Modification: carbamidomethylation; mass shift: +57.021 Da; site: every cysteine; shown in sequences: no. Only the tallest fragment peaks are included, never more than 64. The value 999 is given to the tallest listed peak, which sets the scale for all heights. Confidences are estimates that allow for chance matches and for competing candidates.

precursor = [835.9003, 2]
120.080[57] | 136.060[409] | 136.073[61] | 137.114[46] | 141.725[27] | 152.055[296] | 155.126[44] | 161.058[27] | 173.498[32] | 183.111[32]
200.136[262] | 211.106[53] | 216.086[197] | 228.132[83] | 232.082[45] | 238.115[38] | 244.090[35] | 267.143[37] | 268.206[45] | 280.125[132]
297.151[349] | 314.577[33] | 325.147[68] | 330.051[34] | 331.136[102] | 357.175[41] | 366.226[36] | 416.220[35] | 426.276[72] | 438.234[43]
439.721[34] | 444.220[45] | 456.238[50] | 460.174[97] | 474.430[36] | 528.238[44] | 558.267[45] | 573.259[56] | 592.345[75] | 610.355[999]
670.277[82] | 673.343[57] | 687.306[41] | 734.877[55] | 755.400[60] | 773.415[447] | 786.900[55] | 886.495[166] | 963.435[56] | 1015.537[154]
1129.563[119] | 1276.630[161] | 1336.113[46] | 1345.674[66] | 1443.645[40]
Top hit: NLS[Phospho]FNELYPSGTLK[Label:13C(6)15N(2)] (prob. 0.99)
Molecular formula: C66[13C]6H112N15[15N]2O26P | Source protein: Protein ELYS (AHCTF1, Q8WYP5) | Taxon: Homo sapiens | Neutral mass: 1669.786 Da
Peaks accounted for: {"F immonium": 120.08, "Y immonium": 136.07, "y1-H2O": 137.11, "y1": 155.13, "a2": 200.14, "b2-NH3": 211.11, "b2": 228.13, "internal NE": 244.09, "y2": 268.21, "b3-H3PO4": 297.15, "internal NEL": 357.18, "y4": 426.28, "b4-H3PO4": 444.22, "internal PSGTL": 456.24, "b5-H3PO4": 558.27, "y6-H2O": 592.35, "y6": 610.36, "y12-H3PO4 2+": 673.34, "b6-H3PO4": 687.31, "y7-H2O": 755.40, "y7": 773.42, "p-H3PO4 2+": 786.90, "y8": 886.50, "b8-H3PO4": 963.44, "y9": 1015.54, "y10": 1129.56, "y11": 1276.63, "y12-H3PO4": 1345.67, "y12": 1443.65}

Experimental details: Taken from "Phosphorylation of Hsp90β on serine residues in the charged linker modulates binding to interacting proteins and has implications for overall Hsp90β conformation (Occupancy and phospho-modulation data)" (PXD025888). Species: Homo sapiens. Measurements were performed with Orbitrap Fusion as the instrument.